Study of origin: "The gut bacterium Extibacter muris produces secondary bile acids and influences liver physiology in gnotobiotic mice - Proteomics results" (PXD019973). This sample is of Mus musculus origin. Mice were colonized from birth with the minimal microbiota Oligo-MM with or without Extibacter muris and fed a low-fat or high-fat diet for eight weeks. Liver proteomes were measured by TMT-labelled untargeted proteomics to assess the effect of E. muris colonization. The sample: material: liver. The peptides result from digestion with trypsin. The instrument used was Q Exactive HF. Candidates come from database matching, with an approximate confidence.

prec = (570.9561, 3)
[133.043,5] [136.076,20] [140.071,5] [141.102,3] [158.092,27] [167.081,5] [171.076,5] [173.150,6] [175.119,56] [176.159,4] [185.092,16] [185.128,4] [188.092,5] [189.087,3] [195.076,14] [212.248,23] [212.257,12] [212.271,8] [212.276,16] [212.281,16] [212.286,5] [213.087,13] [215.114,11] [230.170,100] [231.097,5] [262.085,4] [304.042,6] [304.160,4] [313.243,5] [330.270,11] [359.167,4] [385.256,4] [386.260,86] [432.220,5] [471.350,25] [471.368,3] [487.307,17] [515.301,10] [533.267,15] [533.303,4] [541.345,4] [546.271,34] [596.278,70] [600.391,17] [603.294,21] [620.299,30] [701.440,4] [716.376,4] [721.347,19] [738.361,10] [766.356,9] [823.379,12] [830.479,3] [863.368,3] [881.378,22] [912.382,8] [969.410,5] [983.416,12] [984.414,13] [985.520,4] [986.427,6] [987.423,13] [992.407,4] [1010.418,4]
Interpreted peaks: y1 175.12; y2 304.16; y3 432.22; y4 533.27; y5 620.30; y6 721.35; y7 881.38; y8 1010.42; b2 471.35; b3 600.39; b4 701.44; b5 830.48; y1-NH3 158.09; y7-H2O 863.37; y8-H2O 992.41; imm C(cam) 133.04; tag ion 230.17
Best candidate: IK(tmt)ETEC(cam)TSTQER
Certainty: near certain
Formula: C66[13C]4H120N19[15N]O27S | Monoisotopic mass: 1709.8457 Da | Precursor mass error: +0.4 ppm | Matched intensity: 37% | Cleavages seen: 10 of 11 | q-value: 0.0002 | Organism: Mus musculus | Observed mass: 1709.846 Da